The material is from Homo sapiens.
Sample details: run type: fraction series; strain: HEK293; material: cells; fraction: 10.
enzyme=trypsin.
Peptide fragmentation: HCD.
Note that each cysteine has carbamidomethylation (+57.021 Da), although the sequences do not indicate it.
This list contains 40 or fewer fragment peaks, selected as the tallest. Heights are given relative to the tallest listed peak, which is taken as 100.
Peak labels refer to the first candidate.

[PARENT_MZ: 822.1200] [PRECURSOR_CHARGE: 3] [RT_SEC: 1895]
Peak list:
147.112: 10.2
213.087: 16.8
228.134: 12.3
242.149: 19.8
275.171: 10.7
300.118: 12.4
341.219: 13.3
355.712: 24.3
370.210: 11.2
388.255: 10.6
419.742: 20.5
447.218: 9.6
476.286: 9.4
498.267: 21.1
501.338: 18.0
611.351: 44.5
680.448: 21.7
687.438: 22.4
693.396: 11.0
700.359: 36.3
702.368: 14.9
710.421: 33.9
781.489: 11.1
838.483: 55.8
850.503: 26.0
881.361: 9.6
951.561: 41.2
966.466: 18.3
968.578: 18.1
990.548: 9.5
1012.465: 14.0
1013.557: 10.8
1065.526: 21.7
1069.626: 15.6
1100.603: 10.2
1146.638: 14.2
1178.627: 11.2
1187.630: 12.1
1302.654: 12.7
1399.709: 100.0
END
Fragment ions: 147.112: y1 +K, 275.171: y2 +Q, 388.255: y3 +L, 501.338: y4 +L, 687.438: y6 +SV, 850.503: y7 +Y, 1013.557: y8 +Y, 1100.603: y9 +S, 1187.630: y10 +S, 1302.654: y11 +D, 1399.709: y12 +P, 700.359: y12^2, 242.149: b2 +IQ, 370.210: b3 +Q, 498.267: b4 +Q, 611.351: b5 +I, 710.421: b6 +V, 838.483: b7 +Q, 951.561: b8 +L, 693.396: b6-NH3, 213.087: int. PD, 228.134: int. VQ, 300.118: int. PDS, 341.219: int. QIV
Best match: IQQQIVQLLPDSSYYSVLLQK with an M+1 precursor
Match probability: 90%
Mods: none | Backbone bonds with an ion: 18 of 20 | From protein: Importin-8 (IPO8, O15397) | Protein's organism: Homo sapiens | Stretches of unproven order: I1-Q2, S16-V17